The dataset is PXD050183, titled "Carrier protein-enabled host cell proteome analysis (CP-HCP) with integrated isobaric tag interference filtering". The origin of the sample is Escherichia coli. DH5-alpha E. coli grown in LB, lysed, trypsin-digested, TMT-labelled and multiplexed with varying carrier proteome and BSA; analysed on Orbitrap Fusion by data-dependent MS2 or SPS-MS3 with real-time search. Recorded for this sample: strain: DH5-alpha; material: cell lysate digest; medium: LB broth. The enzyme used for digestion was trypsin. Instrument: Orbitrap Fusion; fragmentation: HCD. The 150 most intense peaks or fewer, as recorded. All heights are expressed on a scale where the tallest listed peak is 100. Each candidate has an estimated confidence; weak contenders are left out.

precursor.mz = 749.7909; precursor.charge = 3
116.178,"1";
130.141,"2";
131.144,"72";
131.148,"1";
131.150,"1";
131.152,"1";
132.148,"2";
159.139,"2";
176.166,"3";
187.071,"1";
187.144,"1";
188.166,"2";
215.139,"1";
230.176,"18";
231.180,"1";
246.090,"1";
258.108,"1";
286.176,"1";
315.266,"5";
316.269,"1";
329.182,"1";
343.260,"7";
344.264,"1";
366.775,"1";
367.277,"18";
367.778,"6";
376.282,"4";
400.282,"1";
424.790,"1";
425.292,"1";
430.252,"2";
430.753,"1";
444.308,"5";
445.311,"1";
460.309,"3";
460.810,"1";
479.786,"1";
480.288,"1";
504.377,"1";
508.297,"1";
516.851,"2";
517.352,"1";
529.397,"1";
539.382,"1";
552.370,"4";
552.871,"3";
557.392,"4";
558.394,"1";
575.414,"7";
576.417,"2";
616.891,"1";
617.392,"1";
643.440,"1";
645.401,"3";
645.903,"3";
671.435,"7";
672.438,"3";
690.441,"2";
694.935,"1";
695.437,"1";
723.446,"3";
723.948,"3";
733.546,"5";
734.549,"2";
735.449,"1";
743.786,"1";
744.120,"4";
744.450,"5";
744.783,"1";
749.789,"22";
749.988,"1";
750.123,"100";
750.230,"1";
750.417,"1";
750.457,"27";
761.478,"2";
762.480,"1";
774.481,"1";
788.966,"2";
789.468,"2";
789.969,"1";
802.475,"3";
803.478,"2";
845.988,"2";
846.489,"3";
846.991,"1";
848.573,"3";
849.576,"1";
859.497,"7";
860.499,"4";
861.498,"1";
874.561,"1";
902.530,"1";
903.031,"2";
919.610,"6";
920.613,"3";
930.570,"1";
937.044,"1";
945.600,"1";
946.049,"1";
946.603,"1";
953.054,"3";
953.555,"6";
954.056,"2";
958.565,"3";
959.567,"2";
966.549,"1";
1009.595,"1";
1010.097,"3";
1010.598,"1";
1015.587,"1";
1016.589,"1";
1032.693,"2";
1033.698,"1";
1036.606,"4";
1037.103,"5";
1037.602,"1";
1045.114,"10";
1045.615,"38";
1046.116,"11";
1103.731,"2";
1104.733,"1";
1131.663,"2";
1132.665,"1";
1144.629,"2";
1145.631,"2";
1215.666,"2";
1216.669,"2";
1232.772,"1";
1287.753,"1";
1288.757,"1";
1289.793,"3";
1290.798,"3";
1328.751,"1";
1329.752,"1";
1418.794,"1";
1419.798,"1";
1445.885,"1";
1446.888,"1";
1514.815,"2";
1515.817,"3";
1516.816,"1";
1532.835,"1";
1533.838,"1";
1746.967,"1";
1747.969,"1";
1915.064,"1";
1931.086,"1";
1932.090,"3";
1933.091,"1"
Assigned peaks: y1 (376.282), y2 (733.546), y2++ (367.277), y3 (848.573), y3++ (424.790), y4 (919.610), y4++ (460.309), y5 (1032.693), y5++ (516.851), y6 (1103.731), y6++ (552.370), y7 (1232.772), y7++ (616.891), y8 (1289.793), y8++ (645.401), y9++ (694.935), y10 (1445.885), y10++ (723.446), y11++ (788.966), y12++ (845.988), y13++ (902.530), y14++ (953.054), b1 (343.260), b2 (444.308), b3 (557.392), b4 (671.435), b5 (802.475), b6 (859.497), b7 (958.565), b8 (1015.587), b9 (1144.629), b10 (1215.666), b11 (1328.751), b13 (1514.815), b3-H2O (539.382), a1 (315.266), a3 (529.397), a4 (643.440), a5 (774.481), a7 (930.570), precursor-H2O+++ (743.786), precursor-NH3+++ (744.120), precursor+++ (749.789), internal GE (187.071), internal TL-CO (187.144), internal TL (215.139), internal NM (246.090), reporter ion (130.141), reporter ion (131.144), reporter ion (131.148), reporter ion (131.150), reporter ion (131.152), a1 M+1 (316.269), b1 M+1 (344.264), y2++ M+1 (367.778), y3++ M+1 (425.292), b2 M+1 (445.311), y4++ M+1 (460.810), y5++ M+1 (517.352), y6++ M+1 (552.871), b3 M+1 (558.394), y7++ M+1 (617.392), y8++ M+1 (645.903), b4 M+1 (672.438), y9++ M+1 (695.437), y10++ M+1 (723.948), y2 M+1 (734.549), precursor-NH3+++ M+1 (744.450), precursor-NH3+++ M+2 (744.783), y11++ M+1 (789.468), y11++ M+2 (789.969), b5 M+1 (803.478), y12++ M+1 (846.489), y12++ M+2 (846.991), y3 M+1 (849.576), b6 M+1 (860.499), b6 M+2 (861.498), y13++ M+1 (903.031), y4 M+1 (920.613), b7 M+1 (959.567), b8 M+1 (1016.589), y5 M+1 (1033.698), y6 M+1 (1104.733), b9 M+1 (1145.631), b10 M+1 (1216.669), y8 M+1 (1290.798), b11 M+1 (1329.752), y10 M+1 (1446.888), b13 M+1 (1515.817), b13 M+2 (1516.816)
What it could be:
1. (+229.16)-ITLNMGVGEAIADK(+229.16)K(+229.16): near certain
Formula: C91[13C]12H178N21[15N]3O28S
Bonds covered: 14 of 14
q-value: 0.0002
From protein: Large ribosomal subunit protein uL5 (rplE, P62401)
Position in protein: 34-48
Residues the ladder does not order: none